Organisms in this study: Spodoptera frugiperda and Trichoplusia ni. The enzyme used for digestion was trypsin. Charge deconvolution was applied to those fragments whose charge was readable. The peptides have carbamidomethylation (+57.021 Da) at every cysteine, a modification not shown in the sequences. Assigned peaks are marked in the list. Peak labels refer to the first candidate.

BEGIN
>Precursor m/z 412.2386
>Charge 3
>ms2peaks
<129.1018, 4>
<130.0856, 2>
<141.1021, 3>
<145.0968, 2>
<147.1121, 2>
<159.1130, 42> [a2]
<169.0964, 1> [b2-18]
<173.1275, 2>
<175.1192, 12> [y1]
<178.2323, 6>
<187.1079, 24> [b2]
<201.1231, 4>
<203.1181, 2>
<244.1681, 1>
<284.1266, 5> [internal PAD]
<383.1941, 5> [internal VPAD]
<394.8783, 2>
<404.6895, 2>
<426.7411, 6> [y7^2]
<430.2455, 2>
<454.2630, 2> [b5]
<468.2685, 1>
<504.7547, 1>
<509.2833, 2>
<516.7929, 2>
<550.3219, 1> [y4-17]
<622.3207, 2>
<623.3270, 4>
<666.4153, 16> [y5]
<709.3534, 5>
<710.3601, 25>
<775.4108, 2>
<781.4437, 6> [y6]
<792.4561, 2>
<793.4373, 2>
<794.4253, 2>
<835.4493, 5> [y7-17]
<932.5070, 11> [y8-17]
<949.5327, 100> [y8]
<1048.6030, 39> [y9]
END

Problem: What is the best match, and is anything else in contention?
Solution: SVVPADVVHRR - 0.99

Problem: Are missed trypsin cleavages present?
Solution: missed=1; after R10.

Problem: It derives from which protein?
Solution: F-actin-capping protein subunit beta (LOC113499105, A0A7E5W3Q6, Trichoplusia ni), residues 245 to 255.

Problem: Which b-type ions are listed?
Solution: b2 and b5.